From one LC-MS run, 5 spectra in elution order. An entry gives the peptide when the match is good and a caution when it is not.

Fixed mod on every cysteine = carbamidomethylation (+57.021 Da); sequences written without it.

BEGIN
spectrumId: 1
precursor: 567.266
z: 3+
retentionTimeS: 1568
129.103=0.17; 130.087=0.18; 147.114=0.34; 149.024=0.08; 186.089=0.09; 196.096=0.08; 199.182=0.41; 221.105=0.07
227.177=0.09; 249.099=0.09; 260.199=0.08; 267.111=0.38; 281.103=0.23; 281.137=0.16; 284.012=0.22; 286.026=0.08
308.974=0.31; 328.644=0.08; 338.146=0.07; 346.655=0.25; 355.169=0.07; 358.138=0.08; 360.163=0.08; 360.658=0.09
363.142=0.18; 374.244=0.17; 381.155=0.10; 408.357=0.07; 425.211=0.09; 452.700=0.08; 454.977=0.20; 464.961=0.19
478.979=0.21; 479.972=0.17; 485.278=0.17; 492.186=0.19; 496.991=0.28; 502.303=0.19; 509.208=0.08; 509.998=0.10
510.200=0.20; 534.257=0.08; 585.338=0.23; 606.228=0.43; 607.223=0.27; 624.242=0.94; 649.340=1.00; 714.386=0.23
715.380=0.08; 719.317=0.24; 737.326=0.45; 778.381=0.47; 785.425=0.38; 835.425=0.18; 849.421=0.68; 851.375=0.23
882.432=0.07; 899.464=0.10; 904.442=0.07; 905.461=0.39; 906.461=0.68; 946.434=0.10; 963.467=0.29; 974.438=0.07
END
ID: EHNENLNAEM(ox)QNLK
Confidence: 99%
Explained intensity: 64%
Protein match: Hyaluronan mediated motility receptor (HMMR, O75330)
Measured neutral mass: 1698.776 Da
Annotation: 129.10 -> y1-H2O, 130.09 -> y1-NH3, 147.11 -> y1, 186.09 -> int NA, 249.10 -> b2-H2O, 260.20 -> y2, 267.11 -> b2, 358.14 -> int NEN, 360.16 -> b6-H2O²⁺, 360.66 -> b6-NH3²⁺, 363.14 -> b3-H2O, 374.24 -> y3, 381.16 -> b3, 425.21 -> y7²⁺, 452.70 -> b8-H2O²⁺, 485.28 -> y4-NH3, 492.19 -> b4-H2O, 502.30 -> y4, 510.20 -> b4, 585.34 -> y5-CH4SO, 606.23 -> b5-H2O, 607.22 -> b5-NH3, 624.24 -> b5, 649.34 -> y5, 714.39 -> y6-CH4SO, 719.32 -> b6-H2O, 737.33 -> b6, 778.38 -> y6, 785.43 -> y7-CH4SO, 849.42 -> y7, 851.38 -> b7, 899.46 -> y8-CH4SO, 946.43 -> y8-NH3, 963.47 -> y8

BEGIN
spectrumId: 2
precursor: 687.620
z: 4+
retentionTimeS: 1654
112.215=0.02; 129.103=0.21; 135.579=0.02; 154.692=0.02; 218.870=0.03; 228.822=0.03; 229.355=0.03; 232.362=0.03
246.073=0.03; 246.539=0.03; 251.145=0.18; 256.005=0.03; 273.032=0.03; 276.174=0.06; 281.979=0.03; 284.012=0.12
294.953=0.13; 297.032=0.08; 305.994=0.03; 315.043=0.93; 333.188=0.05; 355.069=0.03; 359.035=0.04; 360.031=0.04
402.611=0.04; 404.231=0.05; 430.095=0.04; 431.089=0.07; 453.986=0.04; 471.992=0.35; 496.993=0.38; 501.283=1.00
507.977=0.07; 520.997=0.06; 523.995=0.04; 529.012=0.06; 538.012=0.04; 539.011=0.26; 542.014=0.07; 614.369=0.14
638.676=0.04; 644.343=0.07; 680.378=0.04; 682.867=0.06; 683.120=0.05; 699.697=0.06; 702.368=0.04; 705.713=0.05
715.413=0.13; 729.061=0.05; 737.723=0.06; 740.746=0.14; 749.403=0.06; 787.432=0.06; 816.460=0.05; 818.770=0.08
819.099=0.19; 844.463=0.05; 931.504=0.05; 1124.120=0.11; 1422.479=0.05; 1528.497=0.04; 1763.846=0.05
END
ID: FKQQKESKQNLN(deam)VDKDTTLPASAR
Confidence: 65%
Could also be: FKQQKESKQN(deam)LNVDKDTTLPASAR [5%]; FKQQ(deam)KESKQNLNVDKDTTLPASAR [5%]; FKQ(deam)QKESKQNLNVDKDTTLPASAR [5%]
Localization is not certain.
Protein match: Hyaluronan mediated motility receptor (HMMR, O75330)
Measured neutral mass: 2746.451 Da
Annotation for the leading candidate: 251.15 -> y5²⁺, 276.17 -> b2, 333.19 -> y3, 404.23 -> b3, 501.28 -> y5, 614.37 -> y6, 680.38 -> b11²⁺, 683.12 -> precursor-H2O⁴⁺, 715.41 -> y7, 787.43 -> b13²⁺, 816.46 -> y8, 931.50 -> y9

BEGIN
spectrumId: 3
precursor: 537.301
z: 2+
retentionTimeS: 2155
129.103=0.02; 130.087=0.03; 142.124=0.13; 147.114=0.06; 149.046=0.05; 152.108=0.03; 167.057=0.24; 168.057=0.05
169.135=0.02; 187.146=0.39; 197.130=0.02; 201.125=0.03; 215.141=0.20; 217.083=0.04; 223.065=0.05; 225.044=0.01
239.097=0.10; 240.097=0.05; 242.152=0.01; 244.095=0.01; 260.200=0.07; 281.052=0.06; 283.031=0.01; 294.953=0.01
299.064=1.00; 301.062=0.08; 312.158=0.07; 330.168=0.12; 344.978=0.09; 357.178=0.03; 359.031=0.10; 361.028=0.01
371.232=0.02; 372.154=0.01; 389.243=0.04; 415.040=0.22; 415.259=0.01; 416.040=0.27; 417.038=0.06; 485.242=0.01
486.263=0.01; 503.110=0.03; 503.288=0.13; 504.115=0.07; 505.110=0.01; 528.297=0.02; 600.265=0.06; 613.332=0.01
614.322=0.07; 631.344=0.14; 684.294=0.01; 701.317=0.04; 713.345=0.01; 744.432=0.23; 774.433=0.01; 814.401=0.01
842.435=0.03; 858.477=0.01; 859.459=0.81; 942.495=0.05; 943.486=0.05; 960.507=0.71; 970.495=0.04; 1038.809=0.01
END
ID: ITDLQNQ(deam)LK
Confidence: 95%
Explained intensity: 53%
Protein match: Hyaluronan mediated motility receptor (HMMR, O75330)
Measured neutral mass: 1072.587 Da
Annotation: 129.10 -> y1-H2O, 130.09 -> y1-NH3, 147.11 -> y1, 187.15 -> a2, 197.13 -> b2-H2O, 215.14 -> b2, 217.08 -> int TD, 242.15 -> int LQ, 244.10 -> int NQ(deam), 260.20 -> y2, 312.16 -> b3-H2O, 330.17 -> b3, 357.18 -> int DLQ, 371.23 -> y3-H2O, 372.15 -> int QNQ(deam), 389.24 -> y3, 485.24 -> int LQNQ(deam), 486.26 -> y4-NH3, 503.29 -> y4, 528.30 -> precursor-H2O²⁺, 614.32 -> y5-NH3, 631.34 -> y5, 744.43 -> y6, 814.40 -> b7, 842.44 -> y7-NH3, 859.46 -> y7, 942.50 -> y8-H2O, 943.49 -> y8-NH3, 960.51 -> y8

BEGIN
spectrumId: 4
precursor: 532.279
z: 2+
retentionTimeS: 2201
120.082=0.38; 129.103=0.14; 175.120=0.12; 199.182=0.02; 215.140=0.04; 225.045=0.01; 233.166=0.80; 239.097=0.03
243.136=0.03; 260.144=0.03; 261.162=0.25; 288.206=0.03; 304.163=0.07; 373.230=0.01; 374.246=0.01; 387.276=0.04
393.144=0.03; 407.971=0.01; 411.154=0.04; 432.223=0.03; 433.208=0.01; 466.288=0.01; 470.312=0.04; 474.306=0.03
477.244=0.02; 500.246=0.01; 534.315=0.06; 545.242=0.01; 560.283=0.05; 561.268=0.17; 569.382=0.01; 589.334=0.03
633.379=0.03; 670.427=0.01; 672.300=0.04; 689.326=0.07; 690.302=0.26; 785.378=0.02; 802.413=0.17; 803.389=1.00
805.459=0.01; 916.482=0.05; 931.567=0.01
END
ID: FILEQ(deam)QER
Confidence: 55%
Could also be: FILEQQ(deam)ER [40%]
Localization is not certain.
Protein match: Hyaluronan mediated motility receptor (HMMR, O75330)
Measured neutral mass: 1062.543 Da
Annotation for the leading candidate: 120.08 -> immonium F, 175.12 -> y1, 215.14 -> int LE-CO, 233.17 -> a2, 243.14 -> int LE, 261.16 -> b2, 304.16 -> y2, 374.25 -> b3, 432.22 -> y3, 561.27 -> y4, 672.30 -> y5-H2O, 690.30 -> y5, 785.38 -> y6-H2O, 803.39 -> y6, 916.48 -> y7

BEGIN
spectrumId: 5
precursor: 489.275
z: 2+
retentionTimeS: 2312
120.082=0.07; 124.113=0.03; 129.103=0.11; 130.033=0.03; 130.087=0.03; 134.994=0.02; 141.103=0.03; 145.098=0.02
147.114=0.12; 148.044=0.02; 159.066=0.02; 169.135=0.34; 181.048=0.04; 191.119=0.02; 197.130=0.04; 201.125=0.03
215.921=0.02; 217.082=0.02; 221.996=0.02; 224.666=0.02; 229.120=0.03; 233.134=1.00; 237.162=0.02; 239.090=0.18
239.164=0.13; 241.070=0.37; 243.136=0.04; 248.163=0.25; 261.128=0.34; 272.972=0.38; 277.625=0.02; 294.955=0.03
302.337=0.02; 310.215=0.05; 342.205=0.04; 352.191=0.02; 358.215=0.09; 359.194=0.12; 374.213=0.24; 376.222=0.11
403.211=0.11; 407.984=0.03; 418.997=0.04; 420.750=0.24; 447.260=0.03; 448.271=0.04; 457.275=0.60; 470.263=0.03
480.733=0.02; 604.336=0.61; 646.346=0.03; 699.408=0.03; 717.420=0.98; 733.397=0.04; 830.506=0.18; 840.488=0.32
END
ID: M(ox)LLDLQTK
Confidence: 99%
Explained intensity: 64%
Protein match: Hyaluronan mediated motility receptor (HMMR, O75330)
Measured neutral mass: 976.535 Da
Annotation: 129.10 -> y1-H2O, 130.09 -> y1-NH3, 147.11 -> y1, 197.13 -> b2-CH4SO, 201.13 -> int LD-CO, 229.12 -> int LD, 233.13 -> a2, 248.16 -> y2, 261.13 -> b2, 310.22 -> b3-CH4SO, 342.21 -> int LLD, 358.22 -> y3-H2O, 359.19 -> y3-NH3, 374.21 -> b3, 376.22 -> y3, 457.28 -> precursor-CH4SO²⁺, 470.26 -> int LDLQ, 604.34 -> y5, 699.41 -> y6-H2O, 717.42 -> y6, 830.51 -> y7

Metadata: Material from Homo sapiens was analysed. The proteins were cleaved with trypsin. Fragmented by HCD.